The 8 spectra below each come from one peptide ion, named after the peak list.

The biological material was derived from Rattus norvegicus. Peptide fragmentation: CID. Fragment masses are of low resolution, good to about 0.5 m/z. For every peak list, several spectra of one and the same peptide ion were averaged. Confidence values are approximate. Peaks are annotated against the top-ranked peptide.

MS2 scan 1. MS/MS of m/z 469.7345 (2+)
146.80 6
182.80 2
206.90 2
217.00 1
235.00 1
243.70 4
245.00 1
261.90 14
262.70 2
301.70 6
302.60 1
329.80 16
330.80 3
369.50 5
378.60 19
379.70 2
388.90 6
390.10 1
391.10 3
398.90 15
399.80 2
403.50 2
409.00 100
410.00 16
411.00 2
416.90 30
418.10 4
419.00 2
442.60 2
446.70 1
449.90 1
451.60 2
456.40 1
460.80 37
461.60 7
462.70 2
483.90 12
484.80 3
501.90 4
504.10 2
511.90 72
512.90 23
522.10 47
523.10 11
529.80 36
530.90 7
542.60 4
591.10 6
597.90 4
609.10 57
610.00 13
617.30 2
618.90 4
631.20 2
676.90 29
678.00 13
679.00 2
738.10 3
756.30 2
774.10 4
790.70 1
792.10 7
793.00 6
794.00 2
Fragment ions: 146.80 (y1 +K), 261.90 (y2 +D), 409.00 (y3 +F), 522.10 (y4 +L), 609.10 (y5 +S), 378.60 (y6(2+) +F), 182.80 (b2 +E(pyro)A), 329.80 (b3 +F), 416.90 (b4 +S), 792.10 (b7 +LFD), 504.10 (y4-18), 591.10 (y5-18), 738.10 (y6-18), 398.90 (b4-18), 774.10 (b7-18), 388.90 (a4), 460.80 (precursor-18(2+)), 399.80 (b4-18 M+1), 410.00 (y3 M+1), 523.10 (y4 M+1), 610.00 (y5 M+1)
Assignment: E(pyro)AFSLFDK (confidence 99%)
PTMs: cyclisation to pyroglutamate on E1; Elemental formula: C45H63N9O13; Order not fixed by the main ion series: E1-A2

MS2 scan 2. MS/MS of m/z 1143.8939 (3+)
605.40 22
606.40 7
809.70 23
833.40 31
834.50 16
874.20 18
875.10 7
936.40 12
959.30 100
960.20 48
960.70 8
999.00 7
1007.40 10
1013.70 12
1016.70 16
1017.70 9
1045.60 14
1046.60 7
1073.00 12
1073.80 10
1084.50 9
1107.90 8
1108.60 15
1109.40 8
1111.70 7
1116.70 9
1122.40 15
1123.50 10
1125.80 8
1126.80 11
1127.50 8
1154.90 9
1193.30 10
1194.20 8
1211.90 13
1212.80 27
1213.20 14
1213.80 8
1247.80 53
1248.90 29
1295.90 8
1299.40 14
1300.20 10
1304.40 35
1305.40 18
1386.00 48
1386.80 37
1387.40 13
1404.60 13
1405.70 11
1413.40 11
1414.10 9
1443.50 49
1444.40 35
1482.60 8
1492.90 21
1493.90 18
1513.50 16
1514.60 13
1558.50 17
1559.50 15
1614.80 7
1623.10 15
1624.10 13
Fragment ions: 605.40 (y5), 833.40 (y7 +VE), 1045.60 (y9 +PD), 1404.60 (y12 +PVY), 874.20 (y15(2+) +EGR), 959.30 (y17(2+) +GI), 1016.70 (y18(2+) +D), 1073.00 (y19(2+) +L), 1154.90 (y20(2+) +Y), 1211.90 (y21(2+) +D), 1247.80 (y22(2+) +A), 1304.40 (y23(2+) +I), 1386.00 (y24(2+) +Y), 1443.50 (y25(2+) +D), 1492.90 (y26(2+) +V), 1558.50 (y27(2+) +M), 1623.10 (y28(2+) +E), 936.40 (b8), 1007.40 (b9 +A), 1122.40 (b10 +D), 1513.50 (b13 +YLD), 1013.70 (b18(2+)), 1111.70 (b20(2+) +PV), 1193.30 (b21(2+) +Y), 1299.40 (b23(2+) +PD), 1413.40 (b25(2+) +VE), 606.40 (y5 M+1), 834.50 (y7 M+1), 1046.60 (y9 M+1), 1123.50 (b10 M+1), 1405.70 (y12 M+1), 1514.60 (b13 M+1)
Assignment: GKEMVDYIADYLDGIEGRPVYPDVEPGYLR (confidence 99%)
PTMs: none; Elemental formula: C155H233N37O49S; Protein match: Aromatic-L-amino-acid decarboxylase (Ddc, P14173); Order not fixed by the main ion series: G1-K2, G14-I15, E16-R18, P19-V20, P22-D23, V24-E25, P26-R30

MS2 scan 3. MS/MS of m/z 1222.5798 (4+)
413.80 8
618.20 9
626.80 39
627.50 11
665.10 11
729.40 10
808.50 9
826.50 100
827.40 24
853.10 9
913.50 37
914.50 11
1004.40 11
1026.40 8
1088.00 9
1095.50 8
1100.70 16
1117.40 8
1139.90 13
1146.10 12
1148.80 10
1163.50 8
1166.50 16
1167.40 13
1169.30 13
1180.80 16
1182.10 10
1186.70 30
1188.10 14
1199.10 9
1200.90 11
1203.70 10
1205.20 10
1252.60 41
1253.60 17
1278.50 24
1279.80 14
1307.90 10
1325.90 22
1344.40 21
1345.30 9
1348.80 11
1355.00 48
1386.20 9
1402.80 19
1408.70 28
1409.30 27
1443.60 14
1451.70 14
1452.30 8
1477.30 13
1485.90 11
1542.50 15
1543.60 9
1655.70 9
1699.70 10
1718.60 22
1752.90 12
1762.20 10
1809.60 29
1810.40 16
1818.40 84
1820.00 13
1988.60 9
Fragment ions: 729.40 (y7), 826.50 (y8 +P), 413.80 (y8(2+)), 913.50 (y9 +S), 1026.40 (y10 +L), 1252.60 (y12 +PE), 626.80 (y12(2+)), 1100.70 (y21(2+)), 1180.80 (y22(2+) +C(cam)), 1278.50 (y24(2+) +PV), 1485.90 (y28(2+)), 1182.10 (y33(3+)), 1451.70 (y40(3+)), 665.10 (b6), 1004.40 (b9 +PLE), 1117.40 (b10 +L), 1443.60 (b13 +QVV), 1718.60 (b31(2+)), 1762.20 (b32(2+) +S), 1818.40 (b33(2+) +I), 1655.70 (b15-18), 1752.90 (b32-18(2+)), 1344.40 (b12 or b24(2+)), 827.40 (y8 M+1), 914.50 (y9 M+1), 1253.60 (y12 M+1)
Assignment: GEDYAEPLELQVVVMDENDNAPVC(cam)SPHDPTISIPELSPPGTEVAR (confidence 90%)
PTMs: carbamidomethylation on C24; Elemental formula: C210H328N54O76S2; Order not fixed by the main ion series: G1-A5, P7-E9, Q11-V12, V14-E17, N18-A21, P22-V23, S25-I31, P34-E35, P39-R45

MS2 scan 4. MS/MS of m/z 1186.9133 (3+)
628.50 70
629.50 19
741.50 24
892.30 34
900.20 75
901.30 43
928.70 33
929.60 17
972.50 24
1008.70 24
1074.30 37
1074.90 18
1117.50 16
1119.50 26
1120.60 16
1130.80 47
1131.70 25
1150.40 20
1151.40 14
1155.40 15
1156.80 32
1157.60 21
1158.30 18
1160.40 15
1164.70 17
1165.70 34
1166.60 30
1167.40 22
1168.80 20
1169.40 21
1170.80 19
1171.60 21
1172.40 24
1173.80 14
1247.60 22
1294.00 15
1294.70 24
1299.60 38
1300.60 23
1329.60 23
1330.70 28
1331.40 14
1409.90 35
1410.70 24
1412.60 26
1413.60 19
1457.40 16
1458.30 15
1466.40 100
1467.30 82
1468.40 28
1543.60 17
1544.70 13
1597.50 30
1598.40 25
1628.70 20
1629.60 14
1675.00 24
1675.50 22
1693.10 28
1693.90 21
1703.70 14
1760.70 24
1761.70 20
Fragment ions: 628.50 (y5), 741.50 (y6 +L), 1119.50 (y9 +FAC(cam)), 1247.60 (y10 +Q), 900.20 (y15(2+)), 928.70 (y16(2+) +G), 1008.70 (y17(2+) +C(cam)), 1074.30 (y18(2+) +M), 1130.80 (y19(2+) +L), 1597.50 (y28(2+)), 1299.60 (b12), 1412.60 (b13 +L), 1543.60 (b14 +M), 1703.70 (b15 +C(cam)), 1760.70 (b16 +G), 1156.80 (b21(2+)), 1329.60 (b24(2+) +QFA), 1409.90 (b25(2+) +C(cam)), 1466.40 (b26(2+) +L), 1628.70 (b29(2+) +PNL), 1693.10 (b30(2+) +E), 972.50 (y8 or b9), 1294.00 (y22(2+) or b23(2+)), 629.50 (y5 M+1), 1120.60 (y9 M+1), 1300.60 (b12 M+1), 1413.60 (b13 M+1), 1544.70 (b14 M+1), 1761.70 (b16 M+1)
Assignment: DHLPPPGEETLILMC(cam)GPPPM(ox)IQFAC(cam)LPNLER (confidence 98%)
PTMs: carbamidomethylation on C15, oxidation on M20 and carbamidomethylation on C25; Elemental formula: C157H248N40O46S4; Protein match: NADH-cytochrome b5 reductase 3 (Cyb5r3, P20070); Order not fixed by the main ion series: D1-L3, P4-I12, P17-I21, F23-A24, P27-L29

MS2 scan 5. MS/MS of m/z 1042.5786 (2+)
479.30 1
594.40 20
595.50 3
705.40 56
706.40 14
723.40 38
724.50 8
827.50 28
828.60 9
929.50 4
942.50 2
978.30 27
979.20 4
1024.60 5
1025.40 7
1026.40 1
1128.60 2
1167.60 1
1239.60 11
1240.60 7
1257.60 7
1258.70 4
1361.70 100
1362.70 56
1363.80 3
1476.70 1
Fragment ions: 827.50 (y7), 942.50 (y8 +D), 1167.60 (y10 +PK), 1361.70 (y12 +PP), 929.50 (y16(2+)), 978.30 (y17(2+) +P), 723.40 (b6), 1257.60 (b11), 705.40 (b6-18), 1239.60 (b11-18), 724.50 (b6 M+1), 828.60 (y7 M+1), 1258.70 (b11 M+1), 1362.70 (y12 M+1)
Assignment: EPPRKDPPPKDPVIETIR (confidence 90%)
PTMs: none; Elemental formula: C93H154N26O28; Order not fixed by the main ion series: P3-D6, P9-K10, P12-R18

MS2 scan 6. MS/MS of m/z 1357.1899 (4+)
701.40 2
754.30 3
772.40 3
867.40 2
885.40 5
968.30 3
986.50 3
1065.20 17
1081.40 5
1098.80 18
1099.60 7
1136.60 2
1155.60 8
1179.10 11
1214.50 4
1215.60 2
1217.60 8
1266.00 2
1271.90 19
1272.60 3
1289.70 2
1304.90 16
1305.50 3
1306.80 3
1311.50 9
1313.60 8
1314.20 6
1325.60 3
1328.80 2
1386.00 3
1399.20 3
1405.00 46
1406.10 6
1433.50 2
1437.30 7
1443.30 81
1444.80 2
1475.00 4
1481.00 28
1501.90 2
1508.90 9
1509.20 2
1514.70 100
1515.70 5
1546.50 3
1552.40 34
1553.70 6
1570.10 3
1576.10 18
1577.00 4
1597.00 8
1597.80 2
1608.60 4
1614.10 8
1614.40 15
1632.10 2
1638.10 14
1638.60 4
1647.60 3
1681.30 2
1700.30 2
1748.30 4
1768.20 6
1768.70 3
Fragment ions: 1597.00 (y29(2+)), 1065.20 (y29(3+)), 1647.60 (y30(2+) +T), 1098.80 (y30(3+)), 1768.20 (y33(2+) +AGL), 1179.10 (y33(3+)), 1217.60 (y34(3+) +D), 1405.00 (y39(3+)), 1481.00 (y41(3+) +LD), 1552.40 (y43(3+) +IT), 1576.10 (y44(3+) +A), 701.40 (b8), 772.40 (b9 +A), 986.50 (b11 +IT), 1328.80 (b15), 1614.10 (b17 +WV), 1304.90 (y36(3+) or y24-18(2+)), 1508.90 (y42-18(3+) or y42-17(3+)), 1514.70 (b16 or y42(3+)), 1614.40 (y45(3+) or b46(3+)), 1638.10 (b47(3+) or y46(3+))
Assignment: AISGGEADAITLDGGWVYDAGLTPNNLKPVAAEFYGSLEHPQTHYLAVAVVK (confidence 90%)
PTMs: none; Elemental formula: C247H374N62O76; Protein match: Serotransferrin (Tf, P12346); Order not fixed by the main ion series: A1-D8, I10-T11, L12-D13, W16-V17, A20-L22, P24-K52

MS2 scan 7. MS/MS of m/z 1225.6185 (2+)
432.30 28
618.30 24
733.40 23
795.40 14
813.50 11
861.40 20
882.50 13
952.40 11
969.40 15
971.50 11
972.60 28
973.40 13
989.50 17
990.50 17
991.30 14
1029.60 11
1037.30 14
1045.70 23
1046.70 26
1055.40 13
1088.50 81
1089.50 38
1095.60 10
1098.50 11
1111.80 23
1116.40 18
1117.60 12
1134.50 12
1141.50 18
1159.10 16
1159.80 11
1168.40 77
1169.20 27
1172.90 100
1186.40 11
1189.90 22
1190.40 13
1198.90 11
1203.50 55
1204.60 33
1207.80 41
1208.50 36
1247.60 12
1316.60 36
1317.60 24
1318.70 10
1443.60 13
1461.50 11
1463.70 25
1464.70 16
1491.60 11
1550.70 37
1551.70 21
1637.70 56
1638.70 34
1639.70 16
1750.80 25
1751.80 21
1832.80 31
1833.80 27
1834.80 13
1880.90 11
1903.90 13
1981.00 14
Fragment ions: 432.30 (y4), 618.30 (y6 +AD), 733.40 (y7 +D), 861.40 (y8 +K), 989.50 (y9 +Q), 1088.50 (y10 +V), 1203.50 (y11 +D), 1316.60 (y12 +L), 1463.70 (y13 +F), 1550.70 (y14 +S), 1637.70 (y15 +S), 1750.80 (y16 +L), 1981.00 (y18 +TE), 1168.40 (y21(2+) +LLQ), 813.50 (b7), 1134.50 (b10 +SSF), 1247.60 (b11 +L), 1832.80 (b16), 1903.90 (b17 +A), 952.40 (b17(2+)), 971.50 (y9-18), 795.40 (b7-18), 882.50 (b8-18), 969.40 (b9-18), 1116.40 (b10-18), 1443.60 (b13-18), 1089.50 (y10 M+1), 1117.60 (b10-18 M+1), 1204.60 (y11 M+1), 1317.60 (y12 M+1), 1464.70 (y13 M+1), 1551.70 (y14 M+1), 1638.70 (y15 M+1), 1751.80 (y16 M+1), 1833.80 (b16 M+1)
Assignment: DLLQTELSSFLDVQKDADAVDK (confidence 99%)
PTMs: none; Elemental formula: C106H172N26O40; Protein match: Protein S100-A1 (S100a1, P35467); Order not fixed by the main ion series: L2-Q4, T5-E6, A19-K22

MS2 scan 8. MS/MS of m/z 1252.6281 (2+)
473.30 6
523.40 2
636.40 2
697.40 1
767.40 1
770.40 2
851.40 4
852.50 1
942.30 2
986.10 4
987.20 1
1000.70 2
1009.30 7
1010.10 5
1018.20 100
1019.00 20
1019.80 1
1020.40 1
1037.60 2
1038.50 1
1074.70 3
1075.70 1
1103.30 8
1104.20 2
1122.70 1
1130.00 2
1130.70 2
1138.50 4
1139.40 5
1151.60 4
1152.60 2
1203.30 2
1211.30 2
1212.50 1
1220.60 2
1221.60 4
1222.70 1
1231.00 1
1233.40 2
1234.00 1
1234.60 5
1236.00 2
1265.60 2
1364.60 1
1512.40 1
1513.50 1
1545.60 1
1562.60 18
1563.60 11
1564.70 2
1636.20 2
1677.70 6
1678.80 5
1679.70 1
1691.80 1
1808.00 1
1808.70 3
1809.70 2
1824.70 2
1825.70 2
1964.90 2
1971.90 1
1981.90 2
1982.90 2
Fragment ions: 523.40 (y4), 851.40 (y7 +SQI), 1037.60 (y8 +W), 1151.60 (y9 +N), 1562.60 (y13), 1677.70 (y14 +D), 1824.70 (y15 +M(ox)), 1018.20 (y17(2+) +PL), 1074.70 (y18(2+) +I), 1103.30 (y19(2+) +G), 1138.50 (y20(2+) +A), 942.30 (b9), 1221.60 (b12-18), 852.50 (y7 M+1), 1038.50 (y8 M+1), 1152.60 (y9 M+1), 1222.70 (b12-18 M+1), 1563.60 (y13 M+1), 1678.80 (y14 M+1), 1825.70 (y15 M+1)
Assignment: EVAGIPLM(ox)DPTVNNWSQIQTFK (confidence 99%)
PTMs: oxidation on M8; Elemental formula: C112H174N28O35S; Protein match: Sulfotransferase 1C2A (Sult1c2a, Q9WUW9); Order not fixed by the main ion series: E1-V2, P6-L7, P10-N13, S16-I18, Q19-K22